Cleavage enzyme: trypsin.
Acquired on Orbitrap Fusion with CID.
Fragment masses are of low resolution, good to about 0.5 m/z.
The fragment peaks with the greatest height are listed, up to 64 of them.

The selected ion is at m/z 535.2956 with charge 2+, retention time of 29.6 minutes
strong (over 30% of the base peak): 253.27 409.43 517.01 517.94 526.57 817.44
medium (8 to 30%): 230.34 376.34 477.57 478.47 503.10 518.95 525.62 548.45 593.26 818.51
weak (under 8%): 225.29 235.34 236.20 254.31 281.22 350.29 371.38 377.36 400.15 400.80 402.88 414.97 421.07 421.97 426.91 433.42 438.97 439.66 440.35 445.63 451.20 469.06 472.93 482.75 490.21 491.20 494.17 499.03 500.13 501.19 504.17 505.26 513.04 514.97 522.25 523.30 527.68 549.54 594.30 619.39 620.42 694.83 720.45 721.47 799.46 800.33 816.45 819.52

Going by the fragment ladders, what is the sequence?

The precursor m/z of 535.2956 at charge 2+ translates to a neutral mass of 1068.577 Da.

y fragments, read from the C-terminus, starting with one water and one proton (19.018):
y1 376.34: +357.32 = K(+229.16)
y3 548.45: +172.11 = a mass that would fit A + T, or D + G
y4 619.39: +70.94 = A
y5 720.45: +101.06 = T
y6 817.44: +96.99 = P
From the last y ion to the whole peptide (MH+): 252.14 = a mass that would fit D + H

Beginning at a proton (1.007), read the b ions from the N-terminus:
b2 253.27: +252.26 = a mass that would fit D + H
b4 451.20: +197.93 = a mass that would fit P + T, or V + V
b5 522.25: +71.05 = A
b6 593.26: +71.01 = A
From the last b ion up to MH+ less water: 458.31 = a mass that would fit K(+229.16) + T

The complement of y 376.34 lies 100.99 from b 593.26: T

From these steps alone: [gap 252.26]PTAATK(+229.16).

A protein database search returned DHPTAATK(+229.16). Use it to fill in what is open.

DH accounts for the 252.26 gap (calc. 252.086).
Peptide mass: 1068.577 Da (calculated).

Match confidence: almost certain, 99%
What each peak is:
prec-H2O²⁺ 526.57
y6 817.44
b2 253.27
y6²⁺ 409.43
y6 iso1 818.51
y3 548.45
y1 376.34
b6 593.26
y4 619.39
b5 522.25
y5 720.45
y1 iso1 377.36
b6 iso1 594.30
y3 iso1 549.54
y6-H2O 799.46
y4 iso1 620.42
b4 451.20
b5 iso1 523.30
y5 iso1 721.47
y6-H2O iso1 800.33